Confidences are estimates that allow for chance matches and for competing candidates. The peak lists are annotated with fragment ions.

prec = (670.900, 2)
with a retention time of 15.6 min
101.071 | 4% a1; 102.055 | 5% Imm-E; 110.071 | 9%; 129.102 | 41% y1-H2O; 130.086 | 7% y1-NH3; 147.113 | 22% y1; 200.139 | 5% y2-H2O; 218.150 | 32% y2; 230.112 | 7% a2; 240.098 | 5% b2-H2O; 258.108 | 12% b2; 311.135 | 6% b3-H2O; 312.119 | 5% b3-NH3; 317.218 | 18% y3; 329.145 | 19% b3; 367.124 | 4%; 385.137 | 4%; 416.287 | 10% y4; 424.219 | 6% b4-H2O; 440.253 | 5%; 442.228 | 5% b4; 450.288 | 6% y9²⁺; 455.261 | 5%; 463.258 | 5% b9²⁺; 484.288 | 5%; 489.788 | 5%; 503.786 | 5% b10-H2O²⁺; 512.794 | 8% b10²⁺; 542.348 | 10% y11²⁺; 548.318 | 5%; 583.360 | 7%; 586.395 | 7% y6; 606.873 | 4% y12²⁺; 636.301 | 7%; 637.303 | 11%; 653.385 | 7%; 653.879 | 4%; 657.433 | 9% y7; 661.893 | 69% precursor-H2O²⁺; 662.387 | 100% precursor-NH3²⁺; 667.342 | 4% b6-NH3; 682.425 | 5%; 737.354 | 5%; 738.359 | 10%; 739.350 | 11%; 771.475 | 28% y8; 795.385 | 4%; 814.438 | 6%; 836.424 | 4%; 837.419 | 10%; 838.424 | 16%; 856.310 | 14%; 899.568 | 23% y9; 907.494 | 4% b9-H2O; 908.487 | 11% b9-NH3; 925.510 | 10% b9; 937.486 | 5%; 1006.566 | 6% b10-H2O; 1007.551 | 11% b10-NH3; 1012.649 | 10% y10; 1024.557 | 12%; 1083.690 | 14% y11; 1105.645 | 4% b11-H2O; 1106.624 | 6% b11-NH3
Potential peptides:
1) QEALKNAGIVVAK 0.99
Mods: none; Formula: C59H105N17O18; Monoisotopic mass: 1339.7823 Da; Share of listed intensity explained: 76%; Bond coverage: 11 of 12; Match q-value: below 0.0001; Measured neutral mass: 1339.785 Da

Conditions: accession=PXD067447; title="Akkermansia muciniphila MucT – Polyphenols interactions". Taxon: Akkermansia muciniphila ATCC BAA-835. Digestion protease: trypsin. The measurements used Orbitrap Exploris 480 as the mass spectrometer and HCD for fragmentation.